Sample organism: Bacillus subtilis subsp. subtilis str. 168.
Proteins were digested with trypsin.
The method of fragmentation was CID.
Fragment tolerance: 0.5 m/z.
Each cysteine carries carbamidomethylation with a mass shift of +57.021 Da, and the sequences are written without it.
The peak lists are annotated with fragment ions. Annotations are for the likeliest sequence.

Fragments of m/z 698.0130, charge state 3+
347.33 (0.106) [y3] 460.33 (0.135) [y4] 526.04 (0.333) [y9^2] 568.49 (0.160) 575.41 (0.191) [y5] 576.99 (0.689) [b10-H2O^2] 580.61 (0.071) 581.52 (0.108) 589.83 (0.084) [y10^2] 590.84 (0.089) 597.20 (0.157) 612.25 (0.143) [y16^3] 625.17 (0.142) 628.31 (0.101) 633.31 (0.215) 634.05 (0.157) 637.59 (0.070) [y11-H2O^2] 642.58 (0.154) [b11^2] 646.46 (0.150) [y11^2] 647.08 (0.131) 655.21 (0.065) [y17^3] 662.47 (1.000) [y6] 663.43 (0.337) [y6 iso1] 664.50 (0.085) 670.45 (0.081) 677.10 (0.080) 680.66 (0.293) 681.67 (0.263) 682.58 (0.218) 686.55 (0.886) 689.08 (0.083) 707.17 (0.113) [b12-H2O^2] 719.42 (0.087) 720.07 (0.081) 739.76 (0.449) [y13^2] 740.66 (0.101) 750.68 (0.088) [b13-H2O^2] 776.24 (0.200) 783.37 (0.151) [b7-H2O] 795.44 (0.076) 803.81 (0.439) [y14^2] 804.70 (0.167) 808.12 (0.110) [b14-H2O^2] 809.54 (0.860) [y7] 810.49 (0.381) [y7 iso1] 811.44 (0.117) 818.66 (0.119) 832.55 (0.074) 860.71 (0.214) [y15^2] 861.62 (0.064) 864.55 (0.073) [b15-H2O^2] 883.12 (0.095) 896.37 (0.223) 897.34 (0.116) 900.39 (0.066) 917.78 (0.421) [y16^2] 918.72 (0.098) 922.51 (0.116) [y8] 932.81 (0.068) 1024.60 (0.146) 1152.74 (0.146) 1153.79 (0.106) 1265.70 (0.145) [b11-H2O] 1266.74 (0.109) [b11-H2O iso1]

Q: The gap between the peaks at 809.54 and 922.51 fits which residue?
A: Peak-to-peak difference 112.97; matches leucine or isoleucine (L/I), residue mass 113.08.

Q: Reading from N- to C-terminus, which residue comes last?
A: R, arginine.

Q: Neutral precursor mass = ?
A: The calculation (m/z − 1.00728) × 3 returns 2091.017 Da.

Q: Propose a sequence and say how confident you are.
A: EENNQDALQKLFSDIATR (99%)

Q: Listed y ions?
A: y3, y4, y5, y6, y7, y8, y9, y10, y11, y13, y14, y15, y16 and y17.

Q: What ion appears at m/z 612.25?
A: The ion at m/z 612.25 is y16^3, corresponding to the last 16 residues (NNQDALQKLFSDIATR), charge 3+.

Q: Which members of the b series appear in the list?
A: b11.

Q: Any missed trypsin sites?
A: Missed sites: 1, after K10.